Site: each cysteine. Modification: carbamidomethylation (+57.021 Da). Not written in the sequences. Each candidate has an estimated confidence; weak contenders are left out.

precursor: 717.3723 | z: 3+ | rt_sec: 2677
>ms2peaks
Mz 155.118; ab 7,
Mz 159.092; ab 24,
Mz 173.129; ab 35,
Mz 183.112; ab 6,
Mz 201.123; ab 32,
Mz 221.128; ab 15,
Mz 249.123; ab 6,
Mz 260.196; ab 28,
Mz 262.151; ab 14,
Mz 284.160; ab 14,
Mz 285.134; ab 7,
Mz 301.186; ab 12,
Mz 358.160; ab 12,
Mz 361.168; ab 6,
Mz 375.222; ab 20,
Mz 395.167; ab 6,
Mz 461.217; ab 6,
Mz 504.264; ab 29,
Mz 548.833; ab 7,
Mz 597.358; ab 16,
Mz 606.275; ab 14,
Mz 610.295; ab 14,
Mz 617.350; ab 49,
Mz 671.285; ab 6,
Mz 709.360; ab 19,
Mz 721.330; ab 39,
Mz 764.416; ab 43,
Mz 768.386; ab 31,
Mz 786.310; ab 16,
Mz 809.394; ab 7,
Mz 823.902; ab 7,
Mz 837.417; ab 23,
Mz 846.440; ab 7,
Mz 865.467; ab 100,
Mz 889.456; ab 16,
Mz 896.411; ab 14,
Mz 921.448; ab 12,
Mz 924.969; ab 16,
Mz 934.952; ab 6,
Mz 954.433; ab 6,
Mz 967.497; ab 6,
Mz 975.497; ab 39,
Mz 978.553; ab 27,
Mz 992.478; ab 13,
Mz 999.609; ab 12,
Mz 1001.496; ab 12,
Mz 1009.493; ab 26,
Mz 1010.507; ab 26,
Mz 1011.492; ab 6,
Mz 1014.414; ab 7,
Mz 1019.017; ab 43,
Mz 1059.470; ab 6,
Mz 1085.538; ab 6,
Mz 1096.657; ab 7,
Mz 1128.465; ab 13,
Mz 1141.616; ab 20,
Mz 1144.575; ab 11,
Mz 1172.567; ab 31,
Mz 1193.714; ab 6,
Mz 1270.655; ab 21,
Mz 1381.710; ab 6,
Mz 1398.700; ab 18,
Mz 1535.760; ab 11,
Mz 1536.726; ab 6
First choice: LSTALEHQEYITFLEDLK
Est. probability: 99%
Calculated monoisotopic mass: 2149.0943 Da
Error: +0.4 ppm
Measured neutral mass: 2149.095 Da
Residues whose order the peaks leave open: L5-E6, L17-K18
Peaks accounted for: y2 +LK at 260.196; y3 +D at 375.222; y4 +E at 504.264; y5 +L at 617.350; y6 +F at 764.416; y7 +T at 865.467; y8 +I at 978.553; y9 +Y at 1141.616; y10 +E at 1270.655; y11 +Q at 1398.700; y12 +H at 1535.760; y12^2 at 768.386; y14^2 +LE at 889.456; y15^2 +A at 924.969; y16^2 +T at 975.497; y17^2 +S at 1019.017; b2 +LS at 201.123; b9 at 1009.493; b10 +Y at 1172.567; y13-18^2 at 823.902; y17-17^2 at 1010.507; b2-18 at 183.112; b3-18 at 284.160; b9-17 at 992.478; a2 at 173.129; internal-TF-28 at 221.128; internal-TF at 249.123; internal-LED at 358.160; internal-EHQ at 395.167

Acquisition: The analysed material came from Homo sapiens. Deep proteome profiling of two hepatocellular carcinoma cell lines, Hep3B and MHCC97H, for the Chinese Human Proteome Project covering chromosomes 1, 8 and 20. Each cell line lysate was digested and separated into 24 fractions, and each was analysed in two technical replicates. Sample details: run type: fraction series; strain: Hep3B; material: cells; health: hepatocellular carcinoma; method: Q Exactive, data-dependent LC-MS/MS; fraction: fraction 8. Fragmentation by HCD.